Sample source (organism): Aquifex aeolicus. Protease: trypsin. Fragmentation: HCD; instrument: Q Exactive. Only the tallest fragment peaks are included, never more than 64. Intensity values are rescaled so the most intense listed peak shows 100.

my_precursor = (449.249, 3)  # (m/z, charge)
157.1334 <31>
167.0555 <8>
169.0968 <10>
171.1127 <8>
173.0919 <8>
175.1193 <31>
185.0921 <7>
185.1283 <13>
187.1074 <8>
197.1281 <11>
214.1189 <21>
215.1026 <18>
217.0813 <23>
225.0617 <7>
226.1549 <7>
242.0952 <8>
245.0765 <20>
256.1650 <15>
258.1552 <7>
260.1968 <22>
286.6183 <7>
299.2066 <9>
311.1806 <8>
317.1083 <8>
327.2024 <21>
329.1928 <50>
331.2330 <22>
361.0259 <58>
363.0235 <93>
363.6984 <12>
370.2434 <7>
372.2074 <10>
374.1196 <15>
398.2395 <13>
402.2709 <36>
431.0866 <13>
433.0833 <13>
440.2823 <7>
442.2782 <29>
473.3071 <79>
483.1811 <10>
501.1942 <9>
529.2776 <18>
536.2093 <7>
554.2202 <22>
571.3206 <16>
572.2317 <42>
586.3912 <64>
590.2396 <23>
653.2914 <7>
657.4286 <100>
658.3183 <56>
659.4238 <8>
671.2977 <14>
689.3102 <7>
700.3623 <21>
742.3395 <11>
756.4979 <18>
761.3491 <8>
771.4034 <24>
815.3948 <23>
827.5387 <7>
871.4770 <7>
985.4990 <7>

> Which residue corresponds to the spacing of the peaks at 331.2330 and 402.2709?
Peak-to-peak difference 71.0379; matches alanine (A), residue mass 71.0371.

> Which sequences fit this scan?
GGSDTTAVALAAALK
Reliability: confident

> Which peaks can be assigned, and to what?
{"214.1189": "AAA internal", "256.1650": "ALA internal", "260.1968": "y2", "317.1083": "b4", "327.2024": "ALAA internal", "331.2330": "y3", "402.2709": "y4", "473.3071": "y5", "501.1942": "b6-H2O", "572.2317": "b7-H2O", "586.3912": "y6", "590.2396": "b7", "657.4286": "y7", "671.2977": "b8-H2O", "689.3102": "b8", "742.3395": "b9-H2O", "756.4979": "y8", "827.5387": "y9"}

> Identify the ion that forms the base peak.
The peak at m/z 657.4286 is the ion y7, which here means the last 7 residues (ALAAALK), charge 1+.

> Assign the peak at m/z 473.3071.
The ion observed at m/z 473.3071 is y5. It represents the last 5 residues (AAALK), charge 1+.

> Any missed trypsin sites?
Count: 0.